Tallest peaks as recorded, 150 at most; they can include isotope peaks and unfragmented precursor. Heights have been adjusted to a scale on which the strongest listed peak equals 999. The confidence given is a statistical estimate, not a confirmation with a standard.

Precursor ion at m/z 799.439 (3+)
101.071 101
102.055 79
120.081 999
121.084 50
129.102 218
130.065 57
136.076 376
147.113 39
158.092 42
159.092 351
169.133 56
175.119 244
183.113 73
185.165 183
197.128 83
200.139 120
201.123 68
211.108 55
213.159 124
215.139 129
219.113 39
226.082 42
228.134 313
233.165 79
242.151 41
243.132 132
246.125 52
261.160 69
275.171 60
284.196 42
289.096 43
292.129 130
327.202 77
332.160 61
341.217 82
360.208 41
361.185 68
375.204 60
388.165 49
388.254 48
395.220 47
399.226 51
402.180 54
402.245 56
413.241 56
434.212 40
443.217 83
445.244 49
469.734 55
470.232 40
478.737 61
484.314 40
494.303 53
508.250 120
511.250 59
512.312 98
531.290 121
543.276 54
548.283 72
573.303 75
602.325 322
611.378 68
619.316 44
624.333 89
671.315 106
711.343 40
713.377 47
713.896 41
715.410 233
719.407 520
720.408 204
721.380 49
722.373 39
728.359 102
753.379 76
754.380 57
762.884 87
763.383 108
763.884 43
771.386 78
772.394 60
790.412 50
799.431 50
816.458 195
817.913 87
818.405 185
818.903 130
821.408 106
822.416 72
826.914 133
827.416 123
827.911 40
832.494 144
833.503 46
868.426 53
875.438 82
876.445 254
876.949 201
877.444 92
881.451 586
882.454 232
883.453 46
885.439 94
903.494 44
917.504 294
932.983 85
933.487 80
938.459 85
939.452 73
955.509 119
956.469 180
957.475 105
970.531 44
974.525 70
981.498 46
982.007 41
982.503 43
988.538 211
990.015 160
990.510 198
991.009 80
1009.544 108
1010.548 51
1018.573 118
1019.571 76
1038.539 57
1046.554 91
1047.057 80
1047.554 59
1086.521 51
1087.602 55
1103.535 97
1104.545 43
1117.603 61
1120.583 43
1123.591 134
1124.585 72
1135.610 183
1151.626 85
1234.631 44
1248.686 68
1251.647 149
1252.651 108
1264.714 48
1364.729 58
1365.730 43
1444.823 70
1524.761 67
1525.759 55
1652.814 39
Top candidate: VIATYQNIALYQWLPSFLQK
Certainty: 90%
Mods: none
Elemental formula: C116H174N26O29
Theoretical neutral mass: 2395.2940 Da
Bonds covered: 12 of 19
From protein: NAD(P)H oxidase (H2O2-forming) (Duox2, A0A494BAW1)
Location: 289-308
Protein's organism: Mus musculus
Precursor neutral mass: 2395.295 Da
Peak annotations:
101.071	imm. Q
120.081	imm. F
121.084	imm. F M+1
129.102	y1-H2O
136.076	imm. Y
147.113	y1
159.092	imm. W
185.165	a2
213.159	b2
275.171	y2
284.196	b3
332.160	internal PSF
360.208	y6 2+
388.254	y3
445.244	internal LPSF
573.303	internal PSFLQ
719.407	y6
720.408	y6 M+1
790.412	b7
799.431	p 3+
832.494	y7
833.503	y7 M+1
903.494	b8
974.525	b9
1018.573	y8
1019.571	y8 M+1
1087.602	b10

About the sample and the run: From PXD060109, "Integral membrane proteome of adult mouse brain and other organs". Material from Mus musculus was analysed. Sample conditions: genotype: wild type; material: intestine; extract: integral membrane fraction (carbonate-extracted); time: adult. Proteins were subjected to digestion with trypsin.